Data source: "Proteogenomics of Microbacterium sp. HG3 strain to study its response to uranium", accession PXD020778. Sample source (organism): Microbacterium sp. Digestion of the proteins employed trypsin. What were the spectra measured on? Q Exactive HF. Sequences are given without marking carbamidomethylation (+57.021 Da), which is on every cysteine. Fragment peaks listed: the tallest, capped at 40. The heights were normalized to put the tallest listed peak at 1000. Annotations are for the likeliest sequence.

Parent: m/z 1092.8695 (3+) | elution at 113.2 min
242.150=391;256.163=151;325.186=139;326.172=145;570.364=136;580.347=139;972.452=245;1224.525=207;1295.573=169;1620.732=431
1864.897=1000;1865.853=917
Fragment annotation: 1620.73 = y13, 242.15 = internal LQ, 972.45 = y7, 1224.53 = y9, 1295.57 = y10, 256.16 = b3, 326.17 = internal PVE, 580.35 = b6-H2O
Likeliest peptide: AALQTIVDETEQIPFPVEAHDWAFYTER
Estimated probability: 0.60
Competing matches: another sequence or form (0.40)
Precursor neutral mass: 3275.587 Da